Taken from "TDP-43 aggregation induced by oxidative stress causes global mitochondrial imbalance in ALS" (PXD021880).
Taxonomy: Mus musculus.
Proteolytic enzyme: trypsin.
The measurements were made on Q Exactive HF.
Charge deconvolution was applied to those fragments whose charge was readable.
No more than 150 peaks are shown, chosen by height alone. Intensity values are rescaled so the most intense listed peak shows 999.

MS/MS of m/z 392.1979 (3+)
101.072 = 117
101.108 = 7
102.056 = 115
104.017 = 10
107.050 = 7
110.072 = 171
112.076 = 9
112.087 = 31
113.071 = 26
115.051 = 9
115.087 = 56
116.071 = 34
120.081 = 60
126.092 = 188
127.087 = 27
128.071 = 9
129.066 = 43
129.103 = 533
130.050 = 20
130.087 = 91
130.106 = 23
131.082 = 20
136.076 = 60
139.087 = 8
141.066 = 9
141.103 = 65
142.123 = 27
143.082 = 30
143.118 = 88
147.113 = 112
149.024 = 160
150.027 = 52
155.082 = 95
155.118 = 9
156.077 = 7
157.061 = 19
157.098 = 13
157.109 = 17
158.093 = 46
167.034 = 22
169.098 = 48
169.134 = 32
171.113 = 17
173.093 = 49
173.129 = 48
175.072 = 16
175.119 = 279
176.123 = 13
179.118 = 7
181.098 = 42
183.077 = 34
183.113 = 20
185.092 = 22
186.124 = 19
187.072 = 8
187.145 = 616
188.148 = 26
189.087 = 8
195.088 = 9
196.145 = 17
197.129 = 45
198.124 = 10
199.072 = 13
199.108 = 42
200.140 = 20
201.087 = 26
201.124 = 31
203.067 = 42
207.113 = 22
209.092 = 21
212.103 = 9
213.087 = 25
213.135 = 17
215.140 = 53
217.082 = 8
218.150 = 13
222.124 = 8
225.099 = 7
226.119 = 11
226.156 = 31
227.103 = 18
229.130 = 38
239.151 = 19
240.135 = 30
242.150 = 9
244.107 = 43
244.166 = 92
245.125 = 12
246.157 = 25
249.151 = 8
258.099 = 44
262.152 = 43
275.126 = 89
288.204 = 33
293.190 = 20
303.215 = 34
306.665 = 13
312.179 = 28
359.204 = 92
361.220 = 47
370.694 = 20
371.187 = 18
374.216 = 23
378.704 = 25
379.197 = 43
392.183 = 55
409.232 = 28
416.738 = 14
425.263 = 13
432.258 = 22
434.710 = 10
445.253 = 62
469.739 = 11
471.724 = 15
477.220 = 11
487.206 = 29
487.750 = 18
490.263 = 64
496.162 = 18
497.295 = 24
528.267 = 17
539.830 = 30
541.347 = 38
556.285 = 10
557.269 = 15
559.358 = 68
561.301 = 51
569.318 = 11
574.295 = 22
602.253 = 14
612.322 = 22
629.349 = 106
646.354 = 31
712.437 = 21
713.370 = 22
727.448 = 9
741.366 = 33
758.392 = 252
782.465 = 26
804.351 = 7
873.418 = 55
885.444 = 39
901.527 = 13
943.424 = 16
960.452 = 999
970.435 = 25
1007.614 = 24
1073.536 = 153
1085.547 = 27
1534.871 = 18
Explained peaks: 102.056 (imm. E) | 112.087 (imm. R-NH3) | 157.098 (PS-CO internal) | 157.109 (y1-H2O) | 158.093 (y1-NH3) | 173.129 (LS-CO internal) | 175.072 (SD-CO internal) | 175.119 (y1) | 176.123 (y1 isotope) | 183.113 (LS-H2O internal) | 185.092 (PS internal) | 187.145 (a2) | 188.148 (a2 isotope) | 197.129 (b2-H2O) | 201.124 (LS internal) | 203.067 (SD internal) | 215.140 (b2) | 245.125 (y2-NH3) | 249.151 (y4-H2O 2+) | 262.152 (y2) | 306.665 (y5-NH3 2+) | 359.204 (y3) | 370.694 (y6-H2O 2+) | 371.187 (y6-NH3 2+) | 471.724 (y8-H2O 2+) | 497.295 (y4-H2O) | 528.267 (y9-H2O 2+) | 612.322 (y5-NH3) | 629.349 (y5) | 741.366 (y6-NH3) | 758.392 (y6) | 873.418 (y7) | 943.424 (y8-NH3) | 960.452 (y8) | 1073.536 (y9)
Interpretation: TLSDENRPSR (99%)
PTMs: none; Calculated mass: 1173.5738 Da; Intensity explained: 43%; Backbone bonds with an ion: 8 of 9; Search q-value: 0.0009; Order not fixed by the main ion series: N6-R7